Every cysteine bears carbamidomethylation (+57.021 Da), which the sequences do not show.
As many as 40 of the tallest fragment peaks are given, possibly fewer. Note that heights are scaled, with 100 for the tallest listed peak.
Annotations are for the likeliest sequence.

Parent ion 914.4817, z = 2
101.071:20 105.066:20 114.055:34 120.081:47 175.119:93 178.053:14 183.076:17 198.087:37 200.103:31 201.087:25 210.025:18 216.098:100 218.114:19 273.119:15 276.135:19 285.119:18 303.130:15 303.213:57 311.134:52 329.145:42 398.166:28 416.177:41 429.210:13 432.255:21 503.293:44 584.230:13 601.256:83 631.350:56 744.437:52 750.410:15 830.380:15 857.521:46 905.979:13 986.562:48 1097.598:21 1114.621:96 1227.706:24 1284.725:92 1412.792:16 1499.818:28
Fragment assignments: {"175.119": "y(1)", "303.213": "y(2)", "432.255": "y(3)", "503.293": "y(4)", "631.350": "y(5)", "744.437": "y(6)", "857.521": "y(7)", "905.979": "precursor-17^2", "273.119": "SQG internal", "285.119": "SQS-18 internal", "303.130": "SQS internal", "311.134": "QAE-18 internal", "329.145": "QAE internal", "101.071": "immonium Q"}
Proposed peptide: [Carbamyl]-ASQSQGIQQLLQAEKR - highly likely
Modified residues: carbamylation on the N-terminus; Molecular formula: C75H130N26O27; Theoretical neutral mass: 1826.9599 Da; Error: -6.0 ppm; Intensity explained: 37%; Neutral mass: 1826.949 Da; Stretches of unproven order: A1-Q9

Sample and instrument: In terms of species, the sample is from Homo sapiens. Recorded for this sample: run type: fraction series; material: post-mortem brain tissue; clinical group: dementia; fraction: ERLIC fraction 05. The digest was prepared with trypsin. Ions fragmented via HCD.